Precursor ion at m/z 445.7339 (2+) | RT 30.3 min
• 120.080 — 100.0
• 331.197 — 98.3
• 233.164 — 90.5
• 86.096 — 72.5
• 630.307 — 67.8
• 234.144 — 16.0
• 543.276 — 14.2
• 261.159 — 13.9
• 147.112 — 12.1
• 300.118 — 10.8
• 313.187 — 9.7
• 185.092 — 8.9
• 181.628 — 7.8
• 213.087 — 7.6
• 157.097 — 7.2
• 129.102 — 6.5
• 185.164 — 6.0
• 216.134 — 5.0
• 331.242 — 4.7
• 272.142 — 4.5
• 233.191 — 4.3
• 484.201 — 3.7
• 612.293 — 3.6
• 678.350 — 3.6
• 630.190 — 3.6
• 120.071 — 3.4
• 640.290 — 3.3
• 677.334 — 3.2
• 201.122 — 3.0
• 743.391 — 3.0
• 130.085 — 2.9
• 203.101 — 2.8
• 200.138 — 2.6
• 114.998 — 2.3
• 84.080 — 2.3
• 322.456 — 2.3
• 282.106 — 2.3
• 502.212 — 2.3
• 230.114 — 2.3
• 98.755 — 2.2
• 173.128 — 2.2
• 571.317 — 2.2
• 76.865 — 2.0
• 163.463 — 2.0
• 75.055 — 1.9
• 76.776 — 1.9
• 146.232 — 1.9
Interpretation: FISPDPSK
ID confidence: very high
Modifications: none
Share of listed intensity explained: 89%
Measured neutral mass: 889.453 Da
Cleavage: one end was not made by the enzyme
Order taken from the database: P4-D5
What each peak is:
| m/z | ion |
|---|---|
| 120.080 | F immonium |
| 331.197 | y3 |
| 233.164 | a2 |
| 86.096 | L/I immonium |
| 630.307 | y6 |
| 234.144 | y2 |
| 543.276 | y5 |
| 261.159 | b2 |
| 147.112 | y1 |
| 300.118 | int(SPD) |
| 313.187 | y3-H2O |
| 185.092 | int(SP) |
| 213.087 | int(PD) |
| 157.097 | int(SP-CO) |
| 129.102 | y1-H2O |
| 216.134 | y2-H2O |
| 272.142 | y5(2+) |
| 612.293 | y6-H2O |
| 201.122 | int(IS) |
| 743.391 | y7 |
| 130.085 | y1-NH3 |
| 84.080 | K-NH3 immonium |
| 282.106 | int(SPD-H2O) |
| 173.128 | int(IS-CO) |

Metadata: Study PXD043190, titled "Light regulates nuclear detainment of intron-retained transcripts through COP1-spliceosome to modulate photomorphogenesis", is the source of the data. The material is from Arabidopsis thaliana. Sample details: genotype: DCS3 overexpression (HA tag); treatment: immunoprecipitation bait DCS3 (HA tag). The digesting enzyme was trypsin. Acquisition details: instrument Orbitrap Fusion, fragmentation HCD.